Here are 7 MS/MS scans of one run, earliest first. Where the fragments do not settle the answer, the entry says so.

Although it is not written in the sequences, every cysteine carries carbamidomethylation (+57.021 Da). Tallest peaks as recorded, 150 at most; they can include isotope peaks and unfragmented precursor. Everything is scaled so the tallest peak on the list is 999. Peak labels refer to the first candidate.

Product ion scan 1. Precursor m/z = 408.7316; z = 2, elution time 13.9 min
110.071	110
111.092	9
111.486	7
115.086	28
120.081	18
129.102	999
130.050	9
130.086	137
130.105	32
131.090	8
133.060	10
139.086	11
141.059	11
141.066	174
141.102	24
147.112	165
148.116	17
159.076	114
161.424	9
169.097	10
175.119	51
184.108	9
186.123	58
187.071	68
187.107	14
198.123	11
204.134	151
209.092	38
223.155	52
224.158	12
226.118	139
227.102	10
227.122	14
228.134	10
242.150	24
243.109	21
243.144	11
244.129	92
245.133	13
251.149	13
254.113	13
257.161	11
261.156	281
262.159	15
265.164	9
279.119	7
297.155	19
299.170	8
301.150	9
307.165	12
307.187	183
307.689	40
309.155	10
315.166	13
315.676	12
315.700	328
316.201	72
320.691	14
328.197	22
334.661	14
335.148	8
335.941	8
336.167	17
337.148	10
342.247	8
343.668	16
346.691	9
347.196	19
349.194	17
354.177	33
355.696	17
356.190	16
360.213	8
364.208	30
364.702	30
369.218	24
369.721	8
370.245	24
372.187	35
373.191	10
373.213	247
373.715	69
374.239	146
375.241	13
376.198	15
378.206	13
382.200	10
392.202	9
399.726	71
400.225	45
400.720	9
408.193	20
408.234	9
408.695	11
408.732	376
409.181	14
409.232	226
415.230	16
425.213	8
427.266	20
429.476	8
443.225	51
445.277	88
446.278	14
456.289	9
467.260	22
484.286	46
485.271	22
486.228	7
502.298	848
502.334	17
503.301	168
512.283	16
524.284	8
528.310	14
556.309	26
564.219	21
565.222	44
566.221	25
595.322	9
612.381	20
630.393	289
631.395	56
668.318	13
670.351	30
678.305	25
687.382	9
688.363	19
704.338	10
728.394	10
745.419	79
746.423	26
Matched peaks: 147.11: y1 +K, 204.13: y2 +G, 261.16: y3 +G, 374.24: y4 +L, 445.28: y5 +A, 502.30: y6 +G, 630.39: y7 +K, 315.70: y7++, 745.42: y8 +D, 373.21: y8++, 187.07: b2 +AD, 315.17: b3 +K, 372.19: b4 +G, 443.23: b5 +A, 556.31: b6 +L, 307.17: b7++ +G, 670.35: b8 +G, 129.10: y1-H2O, 130.09: y1-NH3, 186.12: y2-H2O, 187.11: y2-NH3, 243.14: y3-H2O, 244.13: y3-NH3, 485.27: y6-NH3, 307.19: y7-NH3++, 728.39: y8-NH3, 364.21: y8-H2O++, 364.70: y8-NH3++, 297.16: b3-H2O, 354.18: b4-H2O, 425.21: b5-H2O, 595.32: b7-H2O, 159.08: a2, 415.23: a5, 528.31: a6, 399.73: precursor-H2O++, 408.73: precursor++, 228.13: LGG internal, 242.15: GAL internal, 257.16: KGA internal, 299.17: GALG internal, 301.15: DKG internal, 370.25: KGAL internal, 130.11: y1-H2O 13C, 131.09: y1-NH3 13C, 148.12: y1 13C, 245.13: y3-NH3 13C, 262.16: y3 13C, 307.69: y7-NH3++ 13C, 316.20: y7++ 13C, 373.19: b4 13C, 373.72: y8++ 13C, 375.24: y4 13C, 400.23: precursor-H2O++ 13C, 409.23: precursor++ 13C, 446.28: y5 13C, 503.30: y6 13C, 631.40: y7 13C, 746.42: y8 13C
Matches:
#1 ADKGALGGK	highly likely
Precursor error: -1.8 ppm

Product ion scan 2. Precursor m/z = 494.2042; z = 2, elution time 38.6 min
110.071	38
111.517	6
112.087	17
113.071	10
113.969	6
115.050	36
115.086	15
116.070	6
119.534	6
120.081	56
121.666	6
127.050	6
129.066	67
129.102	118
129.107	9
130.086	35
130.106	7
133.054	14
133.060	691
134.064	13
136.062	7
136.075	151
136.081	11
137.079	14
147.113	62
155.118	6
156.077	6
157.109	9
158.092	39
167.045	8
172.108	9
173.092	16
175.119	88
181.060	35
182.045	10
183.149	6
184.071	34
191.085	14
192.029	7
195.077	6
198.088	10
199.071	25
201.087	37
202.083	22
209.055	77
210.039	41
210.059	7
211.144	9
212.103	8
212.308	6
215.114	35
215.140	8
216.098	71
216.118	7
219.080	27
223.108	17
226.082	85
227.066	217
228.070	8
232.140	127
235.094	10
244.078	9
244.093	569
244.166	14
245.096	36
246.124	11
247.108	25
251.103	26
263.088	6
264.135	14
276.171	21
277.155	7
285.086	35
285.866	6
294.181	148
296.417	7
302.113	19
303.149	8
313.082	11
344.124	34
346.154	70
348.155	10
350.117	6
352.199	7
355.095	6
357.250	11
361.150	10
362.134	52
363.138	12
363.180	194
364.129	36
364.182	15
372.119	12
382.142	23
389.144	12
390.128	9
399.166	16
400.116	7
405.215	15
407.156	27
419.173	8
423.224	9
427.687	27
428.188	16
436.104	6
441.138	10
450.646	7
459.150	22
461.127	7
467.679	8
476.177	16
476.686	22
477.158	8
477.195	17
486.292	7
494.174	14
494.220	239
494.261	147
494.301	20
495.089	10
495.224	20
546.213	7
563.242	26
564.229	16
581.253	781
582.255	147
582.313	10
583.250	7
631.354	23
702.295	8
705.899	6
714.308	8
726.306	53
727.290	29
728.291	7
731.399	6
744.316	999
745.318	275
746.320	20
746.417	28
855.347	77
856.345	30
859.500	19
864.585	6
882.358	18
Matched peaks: 175.12: y1 +R, 232.14: y2 +G, 363.18: y3 +M, 581.25: y5 +SM, 744.32: y6 +Y, 244.09: b2 +DQ, 407.16: b3 +Y, 157.11: y1-H2O, 158.09: y1-NH3, 215.11: y2-NH3, 346.15: y3-NH3, 477.20: y4-NH3, 563.24: y5-H2O, 564.23: y5-NH3, 726.31: y6-H2O, 727.29: y6-NH3, 855.35: y7-NH3, 427.69: y7-H2O++, 226.08: b2-H2O, 227.07: b2-NH3, 389.14: b3-H2O, 390.13: b3-NH3, 476.18: b4-H2O, 477.16: b4-NH3, 216.10: a2, 191.09: SM-CO internal, 219.08: SM internal, 223.11: YS-CO internal, 235.09: MM-CO internal, 251.10: YS internal, 263.09: MM internal, 350.12: SMM internal, 364.13: YSM-H2O internal, 382.14: YSM internal, 112.09: R-NH3 immonium, 136.08: Y immonium, 137.08: Y immonium 13C, 216.12: y2-NH3 13C, 228.07: b2-NH3 13C, 245.10: b2 13C, 364.18: y3 13C, 428.19: y7-H2O++ 13C, 582.26: y5 13C, 728.29: y6-NH3 13C, 745.32: y6 13C, 746.32: y6 13C2, 856.35: y7-NH3 13C
Matches:
#1 DQYSMMGR	highly likely
Precursor error: -1.2 ppm; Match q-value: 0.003

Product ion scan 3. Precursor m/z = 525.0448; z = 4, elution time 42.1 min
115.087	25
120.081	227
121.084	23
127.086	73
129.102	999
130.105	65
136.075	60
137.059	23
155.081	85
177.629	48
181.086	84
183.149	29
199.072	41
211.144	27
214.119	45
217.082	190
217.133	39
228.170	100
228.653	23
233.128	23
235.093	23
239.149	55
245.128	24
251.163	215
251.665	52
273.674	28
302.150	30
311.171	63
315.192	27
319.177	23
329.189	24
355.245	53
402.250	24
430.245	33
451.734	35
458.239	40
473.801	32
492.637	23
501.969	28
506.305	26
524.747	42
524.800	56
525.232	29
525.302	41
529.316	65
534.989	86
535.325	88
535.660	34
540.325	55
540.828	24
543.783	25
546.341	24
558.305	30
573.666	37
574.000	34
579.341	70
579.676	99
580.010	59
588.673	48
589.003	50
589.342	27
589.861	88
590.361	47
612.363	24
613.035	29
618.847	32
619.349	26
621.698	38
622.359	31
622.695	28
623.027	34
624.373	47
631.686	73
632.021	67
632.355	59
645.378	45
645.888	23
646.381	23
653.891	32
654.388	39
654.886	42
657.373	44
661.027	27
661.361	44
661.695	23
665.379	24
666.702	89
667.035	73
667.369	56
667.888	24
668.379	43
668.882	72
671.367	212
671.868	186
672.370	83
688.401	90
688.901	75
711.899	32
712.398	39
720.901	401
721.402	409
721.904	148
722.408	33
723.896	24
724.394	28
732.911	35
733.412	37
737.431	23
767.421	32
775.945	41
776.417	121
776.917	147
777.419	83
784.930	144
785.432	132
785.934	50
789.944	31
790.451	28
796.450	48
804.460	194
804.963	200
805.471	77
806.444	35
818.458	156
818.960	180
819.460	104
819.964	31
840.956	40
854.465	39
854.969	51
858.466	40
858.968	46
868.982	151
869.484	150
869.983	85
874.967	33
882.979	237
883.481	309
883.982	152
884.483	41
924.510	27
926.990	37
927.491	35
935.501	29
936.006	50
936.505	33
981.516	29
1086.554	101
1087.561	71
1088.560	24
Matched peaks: no ion series assigned
Matches: no reliable match

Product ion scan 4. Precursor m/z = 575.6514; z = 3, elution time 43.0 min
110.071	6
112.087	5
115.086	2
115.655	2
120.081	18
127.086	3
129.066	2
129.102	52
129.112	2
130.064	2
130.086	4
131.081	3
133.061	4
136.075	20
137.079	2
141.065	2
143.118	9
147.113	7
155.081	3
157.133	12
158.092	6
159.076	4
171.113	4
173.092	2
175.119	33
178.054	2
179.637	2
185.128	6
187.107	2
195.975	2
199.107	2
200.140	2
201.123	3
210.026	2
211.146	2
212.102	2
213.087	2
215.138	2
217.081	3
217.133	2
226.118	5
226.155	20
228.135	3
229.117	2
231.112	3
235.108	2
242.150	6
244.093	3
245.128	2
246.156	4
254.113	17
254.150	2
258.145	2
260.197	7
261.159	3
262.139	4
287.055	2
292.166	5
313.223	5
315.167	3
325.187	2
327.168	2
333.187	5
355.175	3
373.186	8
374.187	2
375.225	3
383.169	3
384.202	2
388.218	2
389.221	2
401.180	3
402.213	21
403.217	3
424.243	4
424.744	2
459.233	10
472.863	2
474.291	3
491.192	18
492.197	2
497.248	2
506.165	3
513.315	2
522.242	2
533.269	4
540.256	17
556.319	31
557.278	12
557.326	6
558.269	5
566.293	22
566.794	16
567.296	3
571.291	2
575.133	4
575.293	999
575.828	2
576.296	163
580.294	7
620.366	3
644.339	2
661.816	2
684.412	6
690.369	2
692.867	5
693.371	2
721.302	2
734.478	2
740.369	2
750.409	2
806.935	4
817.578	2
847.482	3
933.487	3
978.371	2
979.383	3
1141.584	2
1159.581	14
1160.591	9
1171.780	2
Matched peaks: 147.11: y1 +K, 260.20: y2 +L, 375.23: y3 +D, 474.29: y4 +V, 690.37: y6 +TD, 933.49: y9 +GSV, 1159.58: y11 +PE, 580.29: y11++, 644.34: y12++ +K, 692.87: y13++ +P, 185.13: b2 +LA, 242.15: b3 +G, 129.10: y1-H2O, 130.09: y1-NH3, 571.29: y11-H2O++, 388.22: b8-NH3++, 157.13: a2, 693.37: y13++ 13C, 1160.59: y11 13C
Matches:
#1 LAGVPKPEGSVTDVDLK	highly likely
Precursor error: -1.9 ppm; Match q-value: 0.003

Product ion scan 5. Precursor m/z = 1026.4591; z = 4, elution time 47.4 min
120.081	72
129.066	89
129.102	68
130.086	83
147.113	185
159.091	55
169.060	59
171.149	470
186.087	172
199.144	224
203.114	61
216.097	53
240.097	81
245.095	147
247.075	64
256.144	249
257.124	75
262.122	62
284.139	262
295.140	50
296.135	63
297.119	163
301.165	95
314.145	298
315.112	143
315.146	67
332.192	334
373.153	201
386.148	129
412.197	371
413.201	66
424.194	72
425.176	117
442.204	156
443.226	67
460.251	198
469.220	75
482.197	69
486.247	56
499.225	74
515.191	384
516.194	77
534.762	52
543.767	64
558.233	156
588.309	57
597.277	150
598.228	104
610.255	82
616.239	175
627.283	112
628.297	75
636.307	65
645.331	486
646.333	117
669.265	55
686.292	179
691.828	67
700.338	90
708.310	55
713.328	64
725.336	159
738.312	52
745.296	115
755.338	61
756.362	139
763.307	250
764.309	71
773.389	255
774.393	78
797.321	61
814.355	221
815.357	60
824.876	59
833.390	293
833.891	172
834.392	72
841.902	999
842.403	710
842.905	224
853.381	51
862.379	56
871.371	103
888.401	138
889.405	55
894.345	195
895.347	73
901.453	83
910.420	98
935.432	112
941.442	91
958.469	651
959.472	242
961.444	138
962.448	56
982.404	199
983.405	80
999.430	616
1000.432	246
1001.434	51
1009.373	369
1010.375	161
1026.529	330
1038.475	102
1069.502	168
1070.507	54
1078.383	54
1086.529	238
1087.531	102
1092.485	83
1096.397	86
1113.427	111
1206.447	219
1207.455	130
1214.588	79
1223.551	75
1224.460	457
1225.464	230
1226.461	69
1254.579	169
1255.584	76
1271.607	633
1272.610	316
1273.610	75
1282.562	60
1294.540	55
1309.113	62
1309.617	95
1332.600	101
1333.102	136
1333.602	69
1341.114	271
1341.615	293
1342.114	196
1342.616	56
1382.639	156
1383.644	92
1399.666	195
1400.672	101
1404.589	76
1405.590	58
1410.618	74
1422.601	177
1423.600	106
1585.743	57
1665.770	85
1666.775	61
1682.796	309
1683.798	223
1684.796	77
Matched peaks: 147.11: y1 +K, 332.19: y3 +GQ, 460.25: y4 +Q, 588.31: y5 +Q, 645.33: y6 +G, 773.39: y7 +Q, 901.45: y8 +Q, 958.47: y9 +G, 1086.53: y10 +Q, 543.77: y10++, 1214.59: y11 +Q, 1271.61: y12 +G, 636.31: y12++, 1399.67: y13 +Q, 700.34: y13++, 1585.74: y14 +W, 1682.80: y15 +P, 841.90: y15++, 1341.11: y24++, 199.14: b2 +VV, 713.33: b7, 961.44: b9 +TF, 1092.49: b10 +M, 1294.54: b12 +DS, 1422.60: b13 +Q, 129.10: y1-H2O, 130.09: y1-NH3, 443.23: y4-NH3, 756.36: y7-NH3, 941.44: y9-NH3, 1069.50: y10-NH3, 1254.58: y12-NH3, 1382.64: y13-NH3, 691.83: y13-NH3++, 1665.77: y15-NH3, 833.39: y15-NH3++, 1309.11: y24-CH4SO++, 1332.60: y24-NH3++, 1404.59: b13-H2O, 171.15: a2, 186.09: QG internal, 216.10: SQ internal, 245.10: PM[Oxidation] internal, 247.08: MD internal, 256.14: PW-CO internal, 257.12: QQ internal, 284.14: PW internal, 314.15: QGQ internal, 315.11: PGC internal, 315.15: WQ internal, 373.15: QPM[Oxidation] internal, 386.15: PGCA internal, 412.20: QPW internal, 442.20: QGQQ internal, 469.22: GQPW internal, 515.19: PGCAE internal, 558.23: PM[Oxidation]QGQ internal, 597.28: PWQGQ internal, 616.24: PGCAET internal, 686.29: PM[Oxidation]QGQQ internal, 725.34: PWQGQQ internal, 120.08: F immonium, 159.09: W immonium, 413.20: QPW internal 13C, 516.19: PGCAE internal 13C, 646.33: y6 13C, 774.39: y7 13C, 833.89: y15-NH3++ 13C, 834.39: y15-NH3++ 13C2, 842.40: y15++ 13C, 842.91: y15++ 13C2, 959.47: y9 13C, 962.45: b9 13C, 1070.51: y10-NH3 13C, 1087.53: y10 13C, 1255.58: y12-NH3 13C, 1272.61: y12 13C, 1273.61: y12 13C2, 1309.62: y24-CH4SO++ 13C, 1333.10: y24-NH3++ 13C, 1333.60: y24-NH3++ 13C2, 1341.62: y24++ 13C, 1342.11: y24++ 13C2, 1342.62: y24++ 13C3, 1383.64: y13-NH3 13C, 1400.67: y13 13C, 1405.59: b13-H2O 13C, 1423.60: b13 13C, 1666.78: y15-NH3 13C, 1683.80: y15 13C, 1684.80: y15 13C2
Matches:
#1 VVPGCAETFMDSQPM[Oxidation]QGQQQGQPWQGQQGQQGQQGQK	almost certain
Precursor error: -1.0 ppm; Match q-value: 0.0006; Species: Brassica napus

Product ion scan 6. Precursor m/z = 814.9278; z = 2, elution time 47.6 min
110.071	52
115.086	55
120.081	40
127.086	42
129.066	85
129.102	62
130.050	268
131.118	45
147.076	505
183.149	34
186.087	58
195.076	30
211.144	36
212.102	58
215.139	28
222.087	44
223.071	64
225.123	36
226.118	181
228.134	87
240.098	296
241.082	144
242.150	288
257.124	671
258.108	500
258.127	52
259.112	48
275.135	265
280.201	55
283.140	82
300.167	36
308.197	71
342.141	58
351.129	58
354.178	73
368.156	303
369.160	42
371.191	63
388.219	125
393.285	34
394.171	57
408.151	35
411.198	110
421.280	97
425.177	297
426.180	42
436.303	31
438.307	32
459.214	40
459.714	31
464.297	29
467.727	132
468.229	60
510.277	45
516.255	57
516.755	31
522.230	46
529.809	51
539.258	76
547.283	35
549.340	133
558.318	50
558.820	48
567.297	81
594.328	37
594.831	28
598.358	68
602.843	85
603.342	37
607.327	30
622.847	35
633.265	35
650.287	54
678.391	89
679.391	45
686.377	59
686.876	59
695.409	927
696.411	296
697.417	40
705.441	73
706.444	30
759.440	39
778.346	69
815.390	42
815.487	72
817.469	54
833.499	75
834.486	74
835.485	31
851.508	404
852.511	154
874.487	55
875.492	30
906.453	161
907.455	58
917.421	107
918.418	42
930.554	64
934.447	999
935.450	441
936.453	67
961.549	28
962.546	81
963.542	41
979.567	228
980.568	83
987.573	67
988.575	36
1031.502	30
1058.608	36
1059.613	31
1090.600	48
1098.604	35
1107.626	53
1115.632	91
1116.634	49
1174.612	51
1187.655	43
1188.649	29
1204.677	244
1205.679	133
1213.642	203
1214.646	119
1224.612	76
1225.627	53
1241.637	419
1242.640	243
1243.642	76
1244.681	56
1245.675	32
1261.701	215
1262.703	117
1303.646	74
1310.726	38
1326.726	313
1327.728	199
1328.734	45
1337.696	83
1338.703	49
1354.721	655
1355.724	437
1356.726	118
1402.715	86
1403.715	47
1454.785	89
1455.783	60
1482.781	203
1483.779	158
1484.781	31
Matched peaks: no ion series assigned
Matches: unassigned

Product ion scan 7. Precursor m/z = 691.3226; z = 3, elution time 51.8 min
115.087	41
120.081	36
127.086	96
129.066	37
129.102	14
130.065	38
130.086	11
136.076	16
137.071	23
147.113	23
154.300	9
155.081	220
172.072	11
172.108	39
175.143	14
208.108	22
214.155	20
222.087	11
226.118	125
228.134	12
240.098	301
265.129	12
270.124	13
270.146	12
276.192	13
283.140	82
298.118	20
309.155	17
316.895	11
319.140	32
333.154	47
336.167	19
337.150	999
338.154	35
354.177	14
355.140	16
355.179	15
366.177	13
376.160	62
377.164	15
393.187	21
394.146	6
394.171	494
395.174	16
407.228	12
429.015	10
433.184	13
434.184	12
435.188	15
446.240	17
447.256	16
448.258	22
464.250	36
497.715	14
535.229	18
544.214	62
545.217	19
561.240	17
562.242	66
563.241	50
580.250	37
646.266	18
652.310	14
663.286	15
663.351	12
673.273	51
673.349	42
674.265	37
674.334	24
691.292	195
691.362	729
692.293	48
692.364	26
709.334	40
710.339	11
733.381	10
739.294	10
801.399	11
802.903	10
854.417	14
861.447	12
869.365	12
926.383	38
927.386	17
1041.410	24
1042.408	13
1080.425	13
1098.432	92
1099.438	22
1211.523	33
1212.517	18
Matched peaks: 147.11: y1 +K, 407.23: y3 +PY, 464.25: y4 +G, 652.31: y6 +GM, 709.33: y7 +G, 869.37: y8 +C, 435.19: y8++, 926.38: y9 +G, 1041.41: y10 +D, 1098.43: y11 +G, 1211.52: y12 +I, 333.15: b3 +FGQ, 446.24: b4 +I, 733.38: b7 +STV, 861.45: b8 +Q, 129.10: y1-H2O, 130.09: y1-NH3, 1080.43: y11-H2O, 120.08: F immonium, 136.08: Y immonium, 710.34: y7 13C, 927.39: y9 13C, 1042.41: y10 13C, 1099.44: y11 13C, 1212.52: y12 13C
Matches:
#1 FGQISTVQIGDGCGGMGPYK	highly likely
Precursor error: -2.1 ppm; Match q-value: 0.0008

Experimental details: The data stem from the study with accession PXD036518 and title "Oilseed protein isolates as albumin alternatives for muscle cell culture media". The enzyme used for digestion was trypsin. Instrument = Orbitrap Exploris 480; fragmentation = HCD.